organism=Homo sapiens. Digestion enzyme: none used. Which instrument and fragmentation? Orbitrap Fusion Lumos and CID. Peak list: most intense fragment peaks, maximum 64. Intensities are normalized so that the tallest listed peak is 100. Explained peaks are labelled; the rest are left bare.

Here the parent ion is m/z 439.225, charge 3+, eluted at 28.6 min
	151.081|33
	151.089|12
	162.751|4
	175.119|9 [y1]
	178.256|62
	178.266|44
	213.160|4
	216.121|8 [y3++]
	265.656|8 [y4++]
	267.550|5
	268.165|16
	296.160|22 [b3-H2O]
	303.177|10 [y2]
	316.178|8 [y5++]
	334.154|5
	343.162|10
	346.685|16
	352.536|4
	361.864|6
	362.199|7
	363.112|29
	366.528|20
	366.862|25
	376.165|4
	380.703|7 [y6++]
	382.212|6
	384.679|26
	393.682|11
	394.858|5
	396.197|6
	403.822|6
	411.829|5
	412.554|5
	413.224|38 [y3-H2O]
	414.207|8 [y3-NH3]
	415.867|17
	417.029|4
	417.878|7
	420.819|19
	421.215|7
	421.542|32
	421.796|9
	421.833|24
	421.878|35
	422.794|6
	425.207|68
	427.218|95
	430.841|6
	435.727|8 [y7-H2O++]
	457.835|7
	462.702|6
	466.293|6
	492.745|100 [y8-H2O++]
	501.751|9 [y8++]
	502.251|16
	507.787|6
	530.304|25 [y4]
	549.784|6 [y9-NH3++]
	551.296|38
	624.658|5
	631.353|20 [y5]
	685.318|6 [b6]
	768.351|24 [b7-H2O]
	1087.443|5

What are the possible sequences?
EAINQETVQQR (high, 99%)

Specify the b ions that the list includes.
b6.

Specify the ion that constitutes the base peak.
The signal at m/z 492.745 is annotated y8-H2O++: the last 8 residues (NQETVQQR), charge 2+ after loss of water.

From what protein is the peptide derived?
Microtubule-associated protein 2 (MAP2, P11137), residues 413 to 423.

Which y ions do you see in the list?
y1, y2, y3, y4, y5, y6 and y8.